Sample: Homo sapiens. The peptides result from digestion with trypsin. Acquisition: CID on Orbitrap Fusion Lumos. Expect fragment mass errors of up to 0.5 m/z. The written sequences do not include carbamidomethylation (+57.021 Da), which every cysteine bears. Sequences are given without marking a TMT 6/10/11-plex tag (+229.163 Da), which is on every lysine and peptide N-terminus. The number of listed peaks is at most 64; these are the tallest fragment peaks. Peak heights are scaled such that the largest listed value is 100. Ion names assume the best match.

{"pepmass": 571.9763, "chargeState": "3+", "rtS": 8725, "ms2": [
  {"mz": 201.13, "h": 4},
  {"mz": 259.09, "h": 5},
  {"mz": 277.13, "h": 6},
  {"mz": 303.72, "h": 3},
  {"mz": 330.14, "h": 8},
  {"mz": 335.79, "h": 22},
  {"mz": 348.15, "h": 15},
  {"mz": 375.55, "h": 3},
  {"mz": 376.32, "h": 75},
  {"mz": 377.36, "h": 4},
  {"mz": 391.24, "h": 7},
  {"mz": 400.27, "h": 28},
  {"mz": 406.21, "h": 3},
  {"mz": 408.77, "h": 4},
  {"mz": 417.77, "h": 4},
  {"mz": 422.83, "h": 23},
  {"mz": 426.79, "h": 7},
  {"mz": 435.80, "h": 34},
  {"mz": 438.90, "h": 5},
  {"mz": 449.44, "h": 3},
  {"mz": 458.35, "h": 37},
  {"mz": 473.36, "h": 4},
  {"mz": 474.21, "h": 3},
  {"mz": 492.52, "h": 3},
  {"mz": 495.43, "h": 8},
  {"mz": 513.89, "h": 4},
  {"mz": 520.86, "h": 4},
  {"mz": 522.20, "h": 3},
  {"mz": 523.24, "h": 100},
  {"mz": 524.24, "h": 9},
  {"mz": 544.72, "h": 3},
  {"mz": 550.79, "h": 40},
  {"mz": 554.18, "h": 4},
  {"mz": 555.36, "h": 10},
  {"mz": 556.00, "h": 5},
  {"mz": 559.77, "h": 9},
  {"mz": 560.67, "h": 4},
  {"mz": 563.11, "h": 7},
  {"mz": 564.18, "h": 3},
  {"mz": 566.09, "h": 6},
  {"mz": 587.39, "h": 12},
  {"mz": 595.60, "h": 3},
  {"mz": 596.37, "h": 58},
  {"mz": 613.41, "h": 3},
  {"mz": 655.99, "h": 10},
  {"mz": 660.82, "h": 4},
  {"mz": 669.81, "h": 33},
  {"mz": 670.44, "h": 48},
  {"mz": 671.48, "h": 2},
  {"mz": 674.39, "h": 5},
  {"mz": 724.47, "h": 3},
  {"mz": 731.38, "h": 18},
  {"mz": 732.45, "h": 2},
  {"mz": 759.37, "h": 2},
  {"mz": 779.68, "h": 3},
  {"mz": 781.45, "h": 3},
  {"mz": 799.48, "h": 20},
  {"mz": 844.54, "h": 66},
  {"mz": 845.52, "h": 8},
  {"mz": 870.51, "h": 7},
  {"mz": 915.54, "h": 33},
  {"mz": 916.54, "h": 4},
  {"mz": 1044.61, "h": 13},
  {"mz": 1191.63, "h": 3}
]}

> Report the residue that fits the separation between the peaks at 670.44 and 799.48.
The separation is 129.04, consistent with glutamate (E) at residue mass 129.04.

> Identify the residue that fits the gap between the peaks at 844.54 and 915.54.
Measured gap 71.00 versus residue mass 71.04: a match to alanine (A).

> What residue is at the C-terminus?
That is lysine (K).

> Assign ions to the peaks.
376.32 is y1; 670.44 is y3; 335.79 is y3^2; 799.48 is y4; 400.27 is y4^2; 870.51 is y5; 435.80 is y5^2; 492.52 is y6^2; 520.86 is y7^2; 587.39 is b3; 674.39 is b4; 731.38 is b5; 844.54 is b6; 422.83 is b6^2; 915.54 is b7; 458.35 is b7^2; 1044.61 is b8; 1191.63 is b9; 596.37 is b9^2; 669.81 is b10^2; 781.45 is y4-H2O; 426.79 is y5-H2O^2; 555.36 is y8-H2O^2; 449.44 is b7-H2O^2; 513.89 is b8-H2O^2; 523.24 is b8^2 or y2; 377.36 is y1 13C; 671.48 is y3 13C; 732.45 is b5 13C; 845.52 is b6 13C; 916.54 is b7 13C

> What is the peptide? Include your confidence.
EDLSGIAEM(ox)FK - high, 99%

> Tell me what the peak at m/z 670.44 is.
m/z 670.44: y3, the last 3 residues (MFK), charge 1+.

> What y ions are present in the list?
y1, y3, y4, y5, y6 and y7.

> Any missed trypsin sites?
There are none.

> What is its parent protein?
Proliferation marker protein Ki-67 (MKI67, P46013), residues 750 to 760.